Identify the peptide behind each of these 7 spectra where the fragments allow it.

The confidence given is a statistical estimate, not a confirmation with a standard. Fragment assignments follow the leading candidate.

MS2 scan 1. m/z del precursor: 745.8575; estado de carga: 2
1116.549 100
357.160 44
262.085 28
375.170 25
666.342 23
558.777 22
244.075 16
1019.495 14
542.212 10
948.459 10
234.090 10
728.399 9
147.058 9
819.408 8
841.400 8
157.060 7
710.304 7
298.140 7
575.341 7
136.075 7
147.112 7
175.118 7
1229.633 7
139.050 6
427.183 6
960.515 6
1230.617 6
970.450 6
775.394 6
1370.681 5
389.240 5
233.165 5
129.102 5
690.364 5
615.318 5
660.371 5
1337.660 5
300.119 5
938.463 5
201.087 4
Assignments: none made
Likeliest peptide: unassigned

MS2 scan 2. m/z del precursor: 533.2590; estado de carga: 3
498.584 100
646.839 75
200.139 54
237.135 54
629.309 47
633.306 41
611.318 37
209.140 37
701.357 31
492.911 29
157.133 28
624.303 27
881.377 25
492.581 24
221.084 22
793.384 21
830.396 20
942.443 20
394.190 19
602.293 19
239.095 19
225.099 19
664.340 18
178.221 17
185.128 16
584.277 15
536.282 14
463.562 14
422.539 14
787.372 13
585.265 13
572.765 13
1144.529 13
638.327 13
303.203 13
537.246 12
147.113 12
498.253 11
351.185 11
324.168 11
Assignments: none made
Likeliest peptide: unassigned

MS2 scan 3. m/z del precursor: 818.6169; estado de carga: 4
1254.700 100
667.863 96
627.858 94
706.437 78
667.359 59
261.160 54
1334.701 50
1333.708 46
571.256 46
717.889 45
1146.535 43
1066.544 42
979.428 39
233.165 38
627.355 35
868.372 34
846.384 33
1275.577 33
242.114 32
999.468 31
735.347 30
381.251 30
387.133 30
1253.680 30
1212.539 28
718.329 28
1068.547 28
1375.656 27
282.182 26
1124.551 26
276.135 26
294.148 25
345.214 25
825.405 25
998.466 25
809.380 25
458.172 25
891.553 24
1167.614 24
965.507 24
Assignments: none made
Likeliest peptide: no reliable match

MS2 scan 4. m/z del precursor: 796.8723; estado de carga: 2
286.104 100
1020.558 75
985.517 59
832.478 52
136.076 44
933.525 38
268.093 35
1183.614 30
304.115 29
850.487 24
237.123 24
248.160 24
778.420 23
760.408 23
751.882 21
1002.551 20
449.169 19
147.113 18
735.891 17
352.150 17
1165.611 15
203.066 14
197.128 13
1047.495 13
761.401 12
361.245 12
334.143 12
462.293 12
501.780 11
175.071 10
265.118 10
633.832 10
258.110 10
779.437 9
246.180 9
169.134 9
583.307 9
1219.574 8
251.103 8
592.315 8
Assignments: none made
Likeliest peptide: no reliable match

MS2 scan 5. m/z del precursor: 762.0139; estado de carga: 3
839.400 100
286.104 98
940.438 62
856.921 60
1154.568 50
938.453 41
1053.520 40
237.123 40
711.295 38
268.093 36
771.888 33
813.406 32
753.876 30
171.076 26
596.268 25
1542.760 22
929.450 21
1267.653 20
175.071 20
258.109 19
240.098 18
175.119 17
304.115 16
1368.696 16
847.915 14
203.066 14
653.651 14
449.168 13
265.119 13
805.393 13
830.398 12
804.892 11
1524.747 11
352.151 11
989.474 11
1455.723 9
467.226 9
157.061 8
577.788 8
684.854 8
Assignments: none made
Likeliest peptide: unassigned

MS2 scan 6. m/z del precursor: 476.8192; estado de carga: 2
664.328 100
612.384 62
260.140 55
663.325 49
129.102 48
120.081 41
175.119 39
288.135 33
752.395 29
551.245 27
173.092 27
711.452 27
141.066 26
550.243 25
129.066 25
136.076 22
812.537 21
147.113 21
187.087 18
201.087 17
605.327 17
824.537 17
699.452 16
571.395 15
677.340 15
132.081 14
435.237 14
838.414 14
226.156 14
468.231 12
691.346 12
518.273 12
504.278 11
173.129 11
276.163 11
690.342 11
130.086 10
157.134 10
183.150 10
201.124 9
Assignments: {"175.119": "y1", "612.384": "y5", "711.452": "y6", "824.537": "y7"}
Likeliest peptide: KLVPQLVR [85%]
Modified residues: none
Share of listed intensity explained: 15%

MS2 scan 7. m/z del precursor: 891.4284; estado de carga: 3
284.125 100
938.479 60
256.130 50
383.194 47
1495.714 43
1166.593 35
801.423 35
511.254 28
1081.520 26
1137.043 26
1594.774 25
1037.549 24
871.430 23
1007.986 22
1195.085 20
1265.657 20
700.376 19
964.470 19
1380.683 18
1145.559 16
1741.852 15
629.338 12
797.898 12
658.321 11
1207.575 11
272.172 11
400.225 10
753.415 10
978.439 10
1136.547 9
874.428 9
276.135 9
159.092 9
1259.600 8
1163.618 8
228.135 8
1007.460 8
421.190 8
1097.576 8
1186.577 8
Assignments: none made
Likeliest peptide: unknown

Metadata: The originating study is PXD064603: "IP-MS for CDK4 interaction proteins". Sample species: Homo sapiens. Sample details: strain: HEK-293T; material: cells; genotype: Flag empty vector; treatment: anti-Flag immunoprecipitation; time: 48 h after transfection; extract: Flag M2-agarose pull-down, SDS-PAGE. Digestion enzyme: trypsin. MS/MS on Orbitrap Fusion Lumos, fragmentation by HCD.